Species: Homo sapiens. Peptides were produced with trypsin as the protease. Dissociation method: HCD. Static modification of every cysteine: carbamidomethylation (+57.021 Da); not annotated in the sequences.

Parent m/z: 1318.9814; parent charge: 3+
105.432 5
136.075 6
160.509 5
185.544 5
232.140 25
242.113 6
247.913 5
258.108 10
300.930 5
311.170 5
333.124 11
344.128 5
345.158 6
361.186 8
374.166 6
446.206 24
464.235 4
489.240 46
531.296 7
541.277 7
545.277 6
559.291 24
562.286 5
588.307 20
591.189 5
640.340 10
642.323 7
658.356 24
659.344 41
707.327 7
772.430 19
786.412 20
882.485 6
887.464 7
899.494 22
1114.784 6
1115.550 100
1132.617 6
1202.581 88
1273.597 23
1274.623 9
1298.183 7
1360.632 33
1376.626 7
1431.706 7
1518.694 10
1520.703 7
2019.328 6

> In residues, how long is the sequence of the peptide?
It contains 36 residues.

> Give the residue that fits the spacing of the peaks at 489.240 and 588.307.
The residue mass of valine (V) is 99.068, which matches the gap of 99.067.

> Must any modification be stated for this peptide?
None.

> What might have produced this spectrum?
- TCALLVQLFDQSAQSYQELLQSASASPMDIAVQEGR (confidence 0.99)

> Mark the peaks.
136.075 (immonium Y) | 232.140 (y2) | 258.108 (int(QE)) | 333.124 (b3) | 344.128 (int(PMD)) | 345.158 (int(CAL)) | 361.186 (y3) | 374.166 (int(SAQS)) | 446.206 (b4) | 489.240 (y4) | 531.296 (a5) | 541.277 (b5-H2O) | 559.291 (b5) | 588.307 (y5) | 640.340 (b6-H2O) | 642.323 (y6-NH3) | 658.356 (b6) | 659.344 (y6) | 772.430 (y7) | 786.412 (b7) | 882.485 (b8-NH3) | 887.464 (y8) | 899.494 (b8) | 1115.550 (y10) | 1202.581 (y11) | 1273.597 (y12) | 1360.632 (y13) | 1431.706 (y14) | 1518.694 (y15)

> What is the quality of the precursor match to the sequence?
Expected m/z 1318.9786; deviation +2.1 ppm.

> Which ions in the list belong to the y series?
y2, y3, y4, y5, y6, y7, y8, y10, y11, y12, y13, y14 and y15.

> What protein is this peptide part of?
Exportin-7 (XPO7, Q9UIA9), residues 457 to 492.

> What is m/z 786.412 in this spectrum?
m/z 786.412 is assigned as b7, that is, the first 7 residues (TCALLVQ), charge 1+.